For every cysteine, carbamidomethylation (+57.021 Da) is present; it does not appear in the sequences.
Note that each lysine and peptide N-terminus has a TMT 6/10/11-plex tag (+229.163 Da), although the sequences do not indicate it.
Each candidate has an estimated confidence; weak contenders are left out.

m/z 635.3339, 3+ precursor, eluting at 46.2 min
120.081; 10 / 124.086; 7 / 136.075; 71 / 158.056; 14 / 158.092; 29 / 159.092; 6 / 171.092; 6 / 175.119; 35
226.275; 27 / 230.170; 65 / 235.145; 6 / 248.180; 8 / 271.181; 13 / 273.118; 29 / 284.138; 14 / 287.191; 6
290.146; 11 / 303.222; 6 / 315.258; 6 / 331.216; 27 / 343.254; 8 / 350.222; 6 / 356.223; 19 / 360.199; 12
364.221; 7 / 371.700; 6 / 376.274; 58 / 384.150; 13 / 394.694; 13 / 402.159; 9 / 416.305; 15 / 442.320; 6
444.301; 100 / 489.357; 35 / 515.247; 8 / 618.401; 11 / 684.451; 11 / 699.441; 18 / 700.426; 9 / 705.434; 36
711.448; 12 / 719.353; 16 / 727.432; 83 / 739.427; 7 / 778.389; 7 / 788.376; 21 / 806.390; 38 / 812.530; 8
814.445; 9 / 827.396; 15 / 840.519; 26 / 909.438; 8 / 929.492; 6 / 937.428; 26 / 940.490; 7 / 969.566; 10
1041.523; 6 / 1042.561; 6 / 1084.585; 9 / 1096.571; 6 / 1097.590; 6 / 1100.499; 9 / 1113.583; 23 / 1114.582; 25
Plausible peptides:
- METQSMYVSELK, probability 99%
Formula: C77[13C]8H140N16[15N]2O26S2 | Mass error: -2.0 ppm | Explained intensity: 34% | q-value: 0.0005 | From protein: TNF receptor-associated factor 6 (TRAF6, Q9Y4K3) | Location: 320-331 | Species: Homo sapiens | Order not shown by the fragments: M1-Q4
Assignments: 136.075: Y immonium | 230.170: tag ion | 376.274: y1+ | 489.357: y2+ | 618.401: y3+ | 705.434: y4+ | 719.353: b4+ | 778.389: a5+ | 788.376: b5-H2O+ | 806.390: b5+ | 909.438: a6+ | 937.428: b6+ | 1100.499: b7+

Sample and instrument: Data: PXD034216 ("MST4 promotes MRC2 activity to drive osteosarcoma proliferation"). Species of origin: Homo sapiens. Enzyme: trypsin. The instrument was Orbitrap Fusion, and the fragmentation method was HCD.